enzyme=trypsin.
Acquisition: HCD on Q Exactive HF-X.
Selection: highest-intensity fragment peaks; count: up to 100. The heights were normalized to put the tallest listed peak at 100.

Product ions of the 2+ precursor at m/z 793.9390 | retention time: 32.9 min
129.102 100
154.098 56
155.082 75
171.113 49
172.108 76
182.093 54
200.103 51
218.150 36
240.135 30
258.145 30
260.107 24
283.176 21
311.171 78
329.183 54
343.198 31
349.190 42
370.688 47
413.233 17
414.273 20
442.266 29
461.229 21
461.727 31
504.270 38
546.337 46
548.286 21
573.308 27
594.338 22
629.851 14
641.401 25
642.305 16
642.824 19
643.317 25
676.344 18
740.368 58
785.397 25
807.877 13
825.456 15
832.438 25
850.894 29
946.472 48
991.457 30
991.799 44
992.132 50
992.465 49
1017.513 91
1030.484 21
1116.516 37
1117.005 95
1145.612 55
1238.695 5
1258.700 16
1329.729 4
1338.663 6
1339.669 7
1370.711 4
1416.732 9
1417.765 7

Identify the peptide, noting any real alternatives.
AVSALKANGVQAQMAK, probability 0.99

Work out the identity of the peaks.
218.150,y2
349.190,y3
548.286,y5
676.344,y6
832.438,y8
946.472,y9
1017.513,y10
1145.612,y11
573.308,y11^2
1258.700,y12
629.851,y12^2
1329.729,y13
171.113,b2
258.145,b3
329.183,b4
442.266,b5
641.401,b7
1238.695,b13
129.102,y1-H2O
240.135,b3-H2O
311.171,b4-H2O
414.273,a5